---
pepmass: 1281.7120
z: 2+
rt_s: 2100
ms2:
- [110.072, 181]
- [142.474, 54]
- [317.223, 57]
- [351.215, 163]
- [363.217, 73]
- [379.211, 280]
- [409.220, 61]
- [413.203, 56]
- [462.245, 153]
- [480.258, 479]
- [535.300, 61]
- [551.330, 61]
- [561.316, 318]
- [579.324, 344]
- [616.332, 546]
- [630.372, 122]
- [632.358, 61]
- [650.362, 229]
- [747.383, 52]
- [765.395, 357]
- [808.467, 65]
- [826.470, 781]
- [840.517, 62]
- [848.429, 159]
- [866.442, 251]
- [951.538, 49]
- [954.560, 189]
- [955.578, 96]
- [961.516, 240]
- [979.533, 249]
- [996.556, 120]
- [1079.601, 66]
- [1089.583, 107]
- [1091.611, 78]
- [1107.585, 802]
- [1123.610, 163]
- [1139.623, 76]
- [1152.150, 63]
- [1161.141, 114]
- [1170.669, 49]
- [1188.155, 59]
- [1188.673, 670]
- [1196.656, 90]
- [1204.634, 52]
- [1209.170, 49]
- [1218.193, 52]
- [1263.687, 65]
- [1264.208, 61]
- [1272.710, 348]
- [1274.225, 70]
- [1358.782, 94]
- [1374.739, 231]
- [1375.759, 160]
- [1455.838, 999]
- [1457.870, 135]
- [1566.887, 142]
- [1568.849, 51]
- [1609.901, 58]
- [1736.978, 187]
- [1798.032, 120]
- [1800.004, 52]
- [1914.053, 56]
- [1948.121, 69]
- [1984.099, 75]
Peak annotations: 110.072 is imm. H | 317.223 is y3 | 351.215 is a4 | 363.217 is int(PHK) | 379.211 is b4 | 409.220 is int(VAHT) | 413.203 is int(LPSD) | 462.245 is b5-H2O | 480.258 is b5 | 551.330 is a6 | 561.316 is b6-H2O | 579.324 is b6 | 616.332 is y6 | 630.372 is int(PGLPHK) | 632.358 is b7-H2O | 650.362 is b7 | 747.383 is b8-H2O | 765.395 is b8 | 808.467 is y8-H2O | 826.470 is y8 | 848.429 is b9-H2O | 866.442 is b9 | 954.560 is y9 | 961.516 is b10-H2O | 979.533 is b10 | 1089.583 is b11-H2O | 1091.611 is y10 | 1107.585 is b11 | 1123.610 is b22^2 | 1152.150 is y22-H2O^2 | 1161.141 is y22^2 | 1170.669 is y11-H2O | 1188.155 is y23-NH3^2 | 1188.673 is y11 | 1196.656 is y23^2 | 1204.634 is b12 | 1272.710 is prec-H2O^2 | 1358.782 is y13 | 1374.739 is b14 | 1455.838 is y14 | 1566.887 is y15-NH3 | 1798.032 is y17 | 1984.099 is y19
Candidate: AVAHTVADTLQPGLPHKPLPSDLGK
P(correct): 99%
Mods: none | Formula: C115H188N32O34 | Intensity explained: 86% | Cleavages seen: 17 of 24 | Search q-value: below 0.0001 | Protein's organism: Saccharomyces cerevisiae | Residues the ladder does not order: A1-V2, G13-L14, P18-L19, P20-D22, L23-K25

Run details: Sample source (organism): Saccharomyces cerevisiae. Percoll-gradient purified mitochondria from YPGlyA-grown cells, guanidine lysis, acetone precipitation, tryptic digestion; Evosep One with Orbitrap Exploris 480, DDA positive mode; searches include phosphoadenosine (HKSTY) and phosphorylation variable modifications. Sample details: material: mitochondria; genotype: fmp40 deletion; method: Orbitrap Exploris 480, DDA positive mode. The protease here was trypsin. Ion dissociation was performed by HCD.